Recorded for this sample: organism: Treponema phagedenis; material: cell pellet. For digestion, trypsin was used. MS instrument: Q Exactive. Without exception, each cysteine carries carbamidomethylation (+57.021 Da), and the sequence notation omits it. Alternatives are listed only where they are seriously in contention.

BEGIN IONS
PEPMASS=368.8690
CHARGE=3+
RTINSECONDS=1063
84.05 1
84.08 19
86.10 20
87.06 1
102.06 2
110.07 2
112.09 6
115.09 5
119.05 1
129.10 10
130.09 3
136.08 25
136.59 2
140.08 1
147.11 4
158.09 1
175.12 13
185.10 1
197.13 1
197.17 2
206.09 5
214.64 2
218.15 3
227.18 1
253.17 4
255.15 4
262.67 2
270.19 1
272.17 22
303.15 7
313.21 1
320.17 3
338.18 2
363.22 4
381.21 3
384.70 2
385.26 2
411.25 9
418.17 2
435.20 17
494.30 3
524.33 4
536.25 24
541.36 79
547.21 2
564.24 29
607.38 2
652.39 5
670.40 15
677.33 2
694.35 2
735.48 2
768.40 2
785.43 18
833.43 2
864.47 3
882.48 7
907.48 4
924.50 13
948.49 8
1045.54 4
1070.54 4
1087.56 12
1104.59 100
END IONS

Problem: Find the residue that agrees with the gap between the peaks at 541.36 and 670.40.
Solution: The residue matching the gap of 129.04 is glutamate (E), residue mass 129.04.

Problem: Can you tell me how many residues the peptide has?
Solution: Number of residues: 8.

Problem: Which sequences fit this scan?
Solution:
1. YRDEIRPR, probability 0.99

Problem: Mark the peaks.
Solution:
imm. E-H2O 84.05
imm. L/I 86.10
imm. E 102.06
imm. R-NH3 112.09
imm. Y 136.08
y2^2 136.59
y1-NH3 158.09
y1 175.12
y3^2 214.64
y2-NH3 255.15
y4-NH3^2 262.67
internal-IR 270.19
y2 272.17
b2-NH3 303.15
b2 320.17
y6-NH3^2 384.70
y3-NH3 411.25
b3-NH3 418.17
b3 435.20
y4-NH3 524.33
a4 536.25
y4 541.36
b4-NH3 547.21
b4 564.24
y5-H2O 652.39
y5 670.40
b5 677.33
y6-NH3 768.40
y6 785.43
b6 833.43
y7-NH3 924.50
precursor 1104.59

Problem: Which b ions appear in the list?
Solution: b2, b3, b4, b5 and b6.